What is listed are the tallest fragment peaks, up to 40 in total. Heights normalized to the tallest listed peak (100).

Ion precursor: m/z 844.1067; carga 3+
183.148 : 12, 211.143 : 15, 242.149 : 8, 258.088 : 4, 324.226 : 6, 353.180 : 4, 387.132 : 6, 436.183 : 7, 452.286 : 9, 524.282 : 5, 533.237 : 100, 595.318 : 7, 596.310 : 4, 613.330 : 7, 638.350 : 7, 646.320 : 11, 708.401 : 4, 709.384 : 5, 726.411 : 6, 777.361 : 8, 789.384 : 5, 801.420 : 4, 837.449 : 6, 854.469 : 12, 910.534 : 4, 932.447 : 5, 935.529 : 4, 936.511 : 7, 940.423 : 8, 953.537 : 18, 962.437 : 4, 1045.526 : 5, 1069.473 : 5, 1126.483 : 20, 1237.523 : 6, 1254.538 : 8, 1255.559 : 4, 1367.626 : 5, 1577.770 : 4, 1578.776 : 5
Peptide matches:
#1 ELQK[+43.0058]AIGAVPLIQGEYMIPC[+57.0215]EK, probability 80%
#2 [+43.0058]-ELQKAIGAVPLIQGEYMIPC[+57.0215]EK, probability 5%
The doubt is over which residue is modified.
Observed mass: 2529.298 Da
Ion assignments (best match):
183.148 : 12 = internal-PL-CO, 211.143 : 15 = internal-PL, 242.149 : 8 = internal-LQ, 258.088 : 4 = internal-PC[+57.0215], 324.226 : 6 = internal-PLI, 353.180 : 4 = b3-H2O+, 387.132 : 6 = internal-PC[+57.0215]E, 436.183 : 7 = y3+, 452.286 : 9 = internal-PLIQ, 524.282 : 5 = b4-H2O+, 533.237 : 100 = y4+, 595.318 : 7 = b5-H2O+, 596.310 : 4 = unknown, 613.330 : 7 = b5+, 638.350 : 7 = internal-PLIQGE, 646.320 : 11 = y5+, 708.401 : 4 = b6-H2O+, 709.384 : 5 = b6-NH3+, 726.411 : 6 = b6+, 777.361 : 8 = y6+, 789.384 : 5 = y13++, 801.420 : 4 = unknown, 837.449 : 6 = b8-NH3+, 854.469 : 12 = b8+, 910.534 : 4 = unknown, 932.447 : 5 = unknown, 935.529 : 4 = b9-H2O+, 936.511 : 7 = b9-NH3+, 940.423 : 8 = y7+, 953.537 : 18 = b9+, 962.437 : 4 = unknown, 1045.526 : 5 = unknown, 1069.473 : 5 = y8+, 1126.483 : 20 = y9+, 1237.523 : 6 = y10-NH3+, 1254.538 : 8 = y10+, 1255.559 : 4 = unknown, 1367.626 : 5 = y11+, 1577.770 : 4 = y13+, 1578.776 : 5 = y13+ iso1

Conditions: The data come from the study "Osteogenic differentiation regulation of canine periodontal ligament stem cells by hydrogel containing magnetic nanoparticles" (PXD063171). Source organism: Canis lupus lupus. Proteins extracted in urea/TEAB with protease inhibitor (EasyPep kit), reduced with TCEP, alkylated with iodoacetamide, digested 3 h, cleaned up, dried and resuspended in 0.1% formic acid; analysed on a Q Exactive. Sample details: material: periodontal ligament stem cells. Protease used: trypsin. Instrument | Q Exactive.